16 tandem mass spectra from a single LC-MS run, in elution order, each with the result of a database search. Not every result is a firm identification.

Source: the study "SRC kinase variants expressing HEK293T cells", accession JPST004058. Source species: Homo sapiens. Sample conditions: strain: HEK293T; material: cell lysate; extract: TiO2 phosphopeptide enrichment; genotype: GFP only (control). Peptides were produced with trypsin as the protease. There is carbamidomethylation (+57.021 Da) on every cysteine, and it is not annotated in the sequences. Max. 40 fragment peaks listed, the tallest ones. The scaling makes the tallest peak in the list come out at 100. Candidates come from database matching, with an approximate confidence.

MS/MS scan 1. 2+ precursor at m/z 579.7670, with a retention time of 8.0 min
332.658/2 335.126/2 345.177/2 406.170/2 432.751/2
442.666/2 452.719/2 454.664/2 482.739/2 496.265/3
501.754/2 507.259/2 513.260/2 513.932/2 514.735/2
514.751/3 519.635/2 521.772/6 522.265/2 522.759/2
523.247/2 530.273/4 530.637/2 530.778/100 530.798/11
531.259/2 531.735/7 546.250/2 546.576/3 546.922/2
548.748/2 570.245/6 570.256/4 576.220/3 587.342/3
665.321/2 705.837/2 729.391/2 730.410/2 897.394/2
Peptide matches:
1. S(ph)RSTNTAVSR (35%)
2. SRS(ph)TNTAVSR (10%)
3. anything else (55%)
Too few site-determining ions to place the modification firmly.
Observed mass: 1157.519 Da
Fragment ions, taking the likeliest candidate: y9^2 at 496.265, precursor-98^2 at 530.778, b8 at 897.394

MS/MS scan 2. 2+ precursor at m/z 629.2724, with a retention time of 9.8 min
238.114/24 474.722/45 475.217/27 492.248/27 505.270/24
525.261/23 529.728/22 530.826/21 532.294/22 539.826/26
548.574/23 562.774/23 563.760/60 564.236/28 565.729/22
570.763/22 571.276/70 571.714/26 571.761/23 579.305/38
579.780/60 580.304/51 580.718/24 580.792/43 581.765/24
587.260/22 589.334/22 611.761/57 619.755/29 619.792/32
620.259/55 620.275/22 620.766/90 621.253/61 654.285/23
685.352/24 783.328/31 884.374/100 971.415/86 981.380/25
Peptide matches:
1. GTQSTEGS(ph)PVSK (80%)
2. GTQSTEGSPVS(ph)K (10%)
Too few site-determining ions to place the modification firmly.
Observed mass: 1256.530 Da
Fragment ions, taking the likeliest candidate: b5 at 475.217, precursor-18^2 at 620.259, y6 at 654.285, y7-98 at 685.352, y7 at 783.328, y8 at 884.374, y9 at 971.415

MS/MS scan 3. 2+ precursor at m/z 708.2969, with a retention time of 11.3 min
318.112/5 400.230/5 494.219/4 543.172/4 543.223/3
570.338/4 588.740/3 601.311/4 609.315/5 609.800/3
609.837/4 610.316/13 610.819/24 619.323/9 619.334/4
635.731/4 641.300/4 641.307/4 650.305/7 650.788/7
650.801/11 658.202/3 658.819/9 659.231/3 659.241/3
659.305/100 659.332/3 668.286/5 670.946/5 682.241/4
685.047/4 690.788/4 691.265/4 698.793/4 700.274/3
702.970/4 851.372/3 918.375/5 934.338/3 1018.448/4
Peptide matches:
1. RHSTS(ph)SLS(ph)PQR (20%)
2. RHSTSS(ph)LS(ph)PQR (20%)
3. RHS(ph)TSSLS(ph)PQR (5%)
4. anything else (55%)
Too few site-determining ions to place the modification firmly.
Observed mass: 1414.579 Da
Fragment ions, taking the likeliest candidate: y3 at 400.230, precursor-98^2 at 659.305, b8-98 at 918.375, y7 at 934.338

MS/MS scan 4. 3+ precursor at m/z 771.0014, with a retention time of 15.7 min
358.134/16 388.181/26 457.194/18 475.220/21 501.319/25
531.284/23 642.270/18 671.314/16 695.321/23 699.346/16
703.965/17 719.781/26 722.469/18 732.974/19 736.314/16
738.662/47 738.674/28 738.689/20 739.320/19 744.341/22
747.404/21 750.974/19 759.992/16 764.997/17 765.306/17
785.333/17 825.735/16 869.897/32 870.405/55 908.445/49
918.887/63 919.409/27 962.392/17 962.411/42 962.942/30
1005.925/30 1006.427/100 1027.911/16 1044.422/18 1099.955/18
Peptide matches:
1. SNVSSPAT(ph)PTASSSSSTT(ph)PTRK (30%)
2. SNVSSPAT(ph)PTASSSSS(ph)TTPTRK (10%)
3. SNVSSPAT(ph)PTASSSS(ph)STTPTRK (5%)
4. SNVSSPAT(ph)PTASSSSST(ph)TPTRK (5%)
5. anything else (50%)
Too few site-determining ions to place the modification firmly.
Observed mass: 2309.982 Da
Fragment ions, taking the likeliest candidate: b4 at 388.181, b5 at 475.220, y4 at 501.319, y14^2 at 744.341, precursor-18^3 at 764.997, y17-98^2 at 869.897, y7 at 870.405, y17^2 at 918.887, y18^2 at 962.411, y19^2 at 1005.925

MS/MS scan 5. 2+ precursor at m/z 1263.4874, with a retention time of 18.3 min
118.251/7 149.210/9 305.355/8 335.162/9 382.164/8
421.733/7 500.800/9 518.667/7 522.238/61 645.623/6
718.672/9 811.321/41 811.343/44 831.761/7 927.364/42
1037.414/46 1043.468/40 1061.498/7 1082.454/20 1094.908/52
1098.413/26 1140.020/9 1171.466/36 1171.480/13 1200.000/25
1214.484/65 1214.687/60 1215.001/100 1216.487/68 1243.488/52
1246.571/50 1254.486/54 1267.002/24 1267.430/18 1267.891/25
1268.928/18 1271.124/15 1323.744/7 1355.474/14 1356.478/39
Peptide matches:
1. HEAPSS(ph)PISGQPCGDDQNAS(ph)PSK (25%)
2. HEAPSS(ph)PISGQPCGDDQNASPS(ph)K (15%)
3. HEAPSSPIS(ph)GQPCGDDQNAS(ph)PSK (5%)
4. HEAPS(ph)SPISGQPCGDDQNAS(ph)PSK (5%)
5. anything else (50%)
Too few site-determining ions to place the modification firmly.
Observed mass: 2524.960 Da
Fragment ions, taking the likeliest candidate: b5 at 522.238, y7 at 811.343, y20^2 at 1094.908, y10 at 1098.413, b11 at 1171.480, precursor-98^2 at 1214.484, precursor-18^2 at 1254.486, y12 at 1355.474

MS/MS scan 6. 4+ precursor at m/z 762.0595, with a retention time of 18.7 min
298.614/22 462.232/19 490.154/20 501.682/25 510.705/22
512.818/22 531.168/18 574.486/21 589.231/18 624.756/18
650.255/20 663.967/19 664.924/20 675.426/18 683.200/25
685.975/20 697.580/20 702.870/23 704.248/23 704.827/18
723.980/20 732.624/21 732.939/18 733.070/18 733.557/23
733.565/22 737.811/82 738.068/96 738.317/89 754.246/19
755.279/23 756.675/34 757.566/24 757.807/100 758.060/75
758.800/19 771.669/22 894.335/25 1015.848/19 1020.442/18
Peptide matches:
1. EEENKDDEEKPKIEDVGS(ph)DEEDDSGK (55%)
2. anything else (45%)
Observed mass: 3044.209 Da
Fragment ions: y9^2 at 531.168, y6 at 650.255, precursor-18^4 at 757.566, precursor-17^4 at 757.807, precursor-17^4+i at 758.060, y8 at 894.335

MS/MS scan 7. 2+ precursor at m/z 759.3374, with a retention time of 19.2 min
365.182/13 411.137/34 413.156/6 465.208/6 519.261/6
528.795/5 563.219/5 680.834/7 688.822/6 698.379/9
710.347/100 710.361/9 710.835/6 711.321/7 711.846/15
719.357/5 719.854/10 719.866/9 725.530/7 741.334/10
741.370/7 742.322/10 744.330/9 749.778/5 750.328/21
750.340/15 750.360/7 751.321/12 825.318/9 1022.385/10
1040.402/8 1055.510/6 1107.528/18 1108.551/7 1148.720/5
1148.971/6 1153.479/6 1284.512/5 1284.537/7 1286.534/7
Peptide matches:
1. SRS(ph)PSTESQLMSK (80%)
2. S(ph)RSPSTESQLMSK (10%)
Too few site-determining ions to place the modification firmly.
Observed mass: 1516.660 Da
Fragment ions, taking the likeliest candidate: y3 at 365.182, b3 at 411.137, b7^2 at 413.156, precursor-98^2 at 710.347, precursor-18^2 at 750.328, b7 at 825.318, b9-18 at 1022.385, b9 at 1040.402, b10-98 at 1055.510, y10 at 1107.528, b10 at 1153.479, b11 at 1284.537

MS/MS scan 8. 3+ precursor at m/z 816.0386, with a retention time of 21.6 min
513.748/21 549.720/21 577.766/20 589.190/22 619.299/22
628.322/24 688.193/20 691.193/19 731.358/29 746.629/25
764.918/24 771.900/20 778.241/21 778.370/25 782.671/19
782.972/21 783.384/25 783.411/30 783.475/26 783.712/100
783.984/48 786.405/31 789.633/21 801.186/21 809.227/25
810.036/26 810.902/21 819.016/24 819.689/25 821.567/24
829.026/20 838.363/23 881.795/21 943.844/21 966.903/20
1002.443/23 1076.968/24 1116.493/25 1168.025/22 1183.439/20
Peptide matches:
1. ITEVSCKS(ph)PQPDPVKT(ph)PTSSK (15%)
2. ITEVS(ph)CKSPQPDPVKT(ph)PTSSK (5%)
3. ITEVSCKS(ph)PQPDPVKTPTSS(ph)K (5%)
4. ITEVSCKS(ph)PQPDPVKTPTS(ph)SK (5%)
5. anything else (70%)
Too few site-determining ions to place the modification firmly.
Observed mass: 2445.094 Da
Fragment ions, taking the likeliest candidate: y13^2 at 731.358, precursor-98^3 at 783.384, precursor-18^3 at 810.036, y17^2 at 1002.443, y19^2 at 1116.493

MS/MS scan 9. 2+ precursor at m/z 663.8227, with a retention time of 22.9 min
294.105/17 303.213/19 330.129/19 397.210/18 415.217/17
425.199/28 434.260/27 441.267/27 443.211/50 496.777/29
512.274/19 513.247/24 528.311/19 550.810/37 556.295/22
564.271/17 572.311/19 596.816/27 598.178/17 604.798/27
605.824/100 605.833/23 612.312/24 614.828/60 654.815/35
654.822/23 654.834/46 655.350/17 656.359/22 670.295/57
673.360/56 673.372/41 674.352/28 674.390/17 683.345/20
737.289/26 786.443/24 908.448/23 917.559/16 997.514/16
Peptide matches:
1. EAELLTS(ph)AEKR (98%)
Intensity explained: 37%
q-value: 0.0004
Observed mass: 1325.631 Da
Order taken from the database: E1-E3, S7-E9, K10-R11
Fragment ions: y2 at 303.213, b3 at 330.129, a4 at 415.217, b4-18 at 425.199, b4 at 443.211, b5 at 556.295, y5-98 at 572.311, precursor-98^2 at 614.828, precursor-18^2 at 654.815, y5 at 670.295, y6-98 at 673.360, y7-98 at 786.443, y8 at 997.514

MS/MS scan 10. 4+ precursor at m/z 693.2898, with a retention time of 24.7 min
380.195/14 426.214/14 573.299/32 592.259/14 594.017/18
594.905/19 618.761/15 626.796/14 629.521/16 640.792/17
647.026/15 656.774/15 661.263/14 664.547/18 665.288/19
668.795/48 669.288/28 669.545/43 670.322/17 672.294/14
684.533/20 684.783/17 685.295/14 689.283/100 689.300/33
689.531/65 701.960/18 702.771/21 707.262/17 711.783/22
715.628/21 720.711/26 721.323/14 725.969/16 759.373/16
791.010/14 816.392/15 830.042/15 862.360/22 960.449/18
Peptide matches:
1. WDET(ph)PKTERDT(ph)PGHGSGWAETPR (40%)
2. WDET(ph)PKT(ph)ERDTPGHGSGWAETPR (5%)
3. WDETPKT(ph)ERDT(ph)PGHGSGWAETPR (5%)
4. anything else (50%)
Too few site-determining ions to place the modification firmly.
Observed mass: 2769.130 Da
Fragment ions, taking the likeliest candidate: y6^2 at 380.195, y5 at 573.299, b10-17^2 at 661.263, precursor-98^4 at 668.795, y6 at 759.373, y7 at 816.392, y9 at 960.449

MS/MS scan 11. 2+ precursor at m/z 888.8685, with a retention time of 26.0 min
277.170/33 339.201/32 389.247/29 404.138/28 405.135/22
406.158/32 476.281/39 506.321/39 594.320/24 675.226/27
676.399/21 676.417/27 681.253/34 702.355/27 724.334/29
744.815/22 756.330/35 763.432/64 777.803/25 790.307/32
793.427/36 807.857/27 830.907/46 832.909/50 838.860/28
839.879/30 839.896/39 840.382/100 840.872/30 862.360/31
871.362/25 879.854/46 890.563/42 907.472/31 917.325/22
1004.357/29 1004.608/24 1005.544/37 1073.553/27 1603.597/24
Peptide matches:
1. GSSGDSDS(ph)PGSSSLSLTR (95%)
Intensity explained: 29%
Observed mass: 1775.722 Da
Order taken from the database: G1-G4, S6-P9, G10-S11, S13-L14, L16-R18
Fragment ions: y3 at 389.247, b5 at 404.138, y4 at 476.281, b8-98 at 675.226, y6 at 676.399, y15-98^2 at 724.334, y14^2 at 744.815, y7 at 763.432, precursor-98^2 at 839.879, precursor-18^2 at 879.854, y9 at 907.472, y11-98 at 1073.553

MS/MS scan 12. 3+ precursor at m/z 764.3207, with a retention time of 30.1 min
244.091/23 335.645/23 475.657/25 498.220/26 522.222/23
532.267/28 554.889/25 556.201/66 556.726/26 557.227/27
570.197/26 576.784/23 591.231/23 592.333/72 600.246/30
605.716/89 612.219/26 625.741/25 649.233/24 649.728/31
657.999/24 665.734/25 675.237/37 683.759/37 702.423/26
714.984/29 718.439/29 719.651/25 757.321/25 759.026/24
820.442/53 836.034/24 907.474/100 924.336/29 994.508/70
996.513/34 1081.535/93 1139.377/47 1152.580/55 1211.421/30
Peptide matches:
1. KGSSS(ph)S(ph)VCSVASSSDISLGSTK (15%)
2. KGSS(ph)SS(ph)VCSVASSSDISLGSTK (15%)
3. KGS(ph)SSS(ph)VCSVASSSDISLGSTK (15%)
4. KGSS(ph)S(ph)SVCSVASSSDISLGSTK (10%)
5. anything else (45%)
Too few site-determining ions to place the modification firmly.
Observed mass: 2289.940 Da
Fragment ions, taking the likeliest candidate: y11-18^2 at 532.267, b11-98^2 at 556.726, b11-98^2+i at 557.227, b10^2 at 570.197, y12^2 at 576.784, y6 at 592.333, b12-98^2 at 600.246, b11^2 at 605.716, b12^2 at 649.233, b12^2+i at 649.728, y8 at 820.442, y9 at 907.474, y10 at 994.508, y11 at 1081.535, b10 at 1139.377, y12 at 1152.580

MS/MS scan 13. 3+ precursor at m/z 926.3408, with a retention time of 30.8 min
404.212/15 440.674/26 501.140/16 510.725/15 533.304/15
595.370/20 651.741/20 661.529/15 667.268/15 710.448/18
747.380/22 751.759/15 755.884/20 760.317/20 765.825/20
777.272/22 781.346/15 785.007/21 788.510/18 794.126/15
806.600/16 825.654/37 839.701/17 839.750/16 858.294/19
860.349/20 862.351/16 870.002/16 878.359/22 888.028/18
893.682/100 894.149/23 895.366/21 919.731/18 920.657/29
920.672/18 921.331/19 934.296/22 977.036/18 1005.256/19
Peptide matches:
1. FGES(ph)EEVEMEVES(ph)DEEDDKQEK (90%)
Intensity explained: 29%
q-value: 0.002
Observed mass: 2776.001 Da
Order taken from the database: F1-S4, E5-V7, E8-E12, S13-D14, E15-K19, Q20-K22
Fragment ions: y3 at 404.212, b4 at 501.140, y8^2 at 510.725, y10^2 at 651.741, y11-98^2 at 667.268, b7-98 at 760.317, b7 at 858.294, precursor-98^3 at 893.682, precursor-17^3 at 920.657

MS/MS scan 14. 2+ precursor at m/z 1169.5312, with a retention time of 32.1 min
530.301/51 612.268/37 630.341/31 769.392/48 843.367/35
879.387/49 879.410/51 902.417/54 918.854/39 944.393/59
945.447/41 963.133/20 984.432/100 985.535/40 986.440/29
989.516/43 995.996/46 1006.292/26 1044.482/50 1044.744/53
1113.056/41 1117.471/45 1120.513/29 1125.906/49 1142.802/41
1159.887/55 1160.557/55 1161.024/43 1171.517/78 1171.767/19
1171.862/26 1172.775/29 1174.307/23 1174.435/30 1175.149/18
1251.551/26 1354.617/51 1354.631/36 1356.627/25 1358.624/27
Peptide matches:
1. YSPTSPTYSPTS(ph)PVYTPTSPK (70%)
2. YSPTSPTYSPT(ph)SPVYTPTSPK (10%)
3. YSPTSPTYSPTSPVY(ph)TPTSPK (5%)
Too few site-determining ions to place the modification firmly.
Observed mass: 2337.048 Da
Fragment ions, taking the likeliest candidate: y6 at 630.341, b8-18 at 879.387, y17^2 at 945.447, b9 at 984.432, y9 at 989.516, y19^2 at 1044.482, precursor-17^2 at 1161.024, b12-98 at 1251.551, y12 at 1354.631

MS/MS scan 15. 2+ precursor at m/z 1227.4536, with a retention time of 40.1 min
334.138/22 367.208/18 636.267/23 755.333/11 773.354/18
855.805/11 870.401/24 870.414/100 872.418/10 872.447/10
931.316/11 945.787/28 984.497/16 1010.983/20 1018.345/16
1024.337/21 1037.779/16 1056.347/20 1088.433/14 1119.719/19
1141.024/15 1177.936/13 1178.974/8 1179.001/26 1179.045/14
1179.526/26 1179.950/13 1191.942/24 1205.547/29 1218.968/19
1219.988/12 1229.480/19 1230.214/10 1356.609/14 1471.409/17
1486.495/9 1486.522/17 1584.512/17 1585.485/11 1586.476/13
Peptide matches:
1. Y(ph)AGLDDTDS(ph)EDELPPGWEER (80%)
2. YAGLDDT(ph)DS(ph)EDELPPGWEER (10%)
Too few site-determining ions to place the modification firmly.
Observed mass: 2452.893 Da
Fragment ions, taking the likeliest candidate: y6-18 at 755.333, y6 at 773.354, y7 at 870.414, b8 at 931.316, precursor-17^2 at 1218.968, y11 at 1356.609, b12 at 1471.409, b13-98 at 1486.522, b13 at 1584.512

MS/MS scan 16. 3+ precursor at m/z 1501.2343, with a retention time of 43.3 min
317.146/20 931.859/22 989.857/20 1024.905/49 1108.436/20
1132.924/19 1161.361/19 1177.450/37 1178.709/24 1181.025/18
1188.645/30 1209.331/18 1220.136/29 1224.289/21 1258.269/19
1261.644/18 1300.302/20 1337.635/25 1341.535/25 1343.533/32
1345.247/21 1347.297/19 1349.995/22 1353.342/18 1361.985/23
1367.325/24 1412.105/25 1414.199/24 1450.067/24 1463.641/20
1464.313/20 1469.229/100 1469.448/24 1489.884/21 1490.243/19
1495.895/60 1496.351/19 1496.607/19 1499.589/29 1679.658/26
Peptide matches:
1. TQSYPTDWS(ph)DDESNNPFSSTDANGDSNPFDDDATS(ph)GTEVR (10%)
2. LPEEDEEEEEEEEEGEDDEDADNDDNSGCSGENKEENIK at M+1 (5%)
3. TQSYPT(ph)DWSDDESNNPFSSTDANGDSNPFDDDATS(ph)GTEVR (5%)
4. TQSYPTDWS(ph)DDESNNPFSSTDANGDSNPFDDDATSGT(ph)EVR (5%)
5. anything else (75%)
Observed mass: 4500.681 Da
Fragment ions, taking the likeliest candidate: b3 at 317.146, y17^2 at 931.859, y25^2 at 1341.535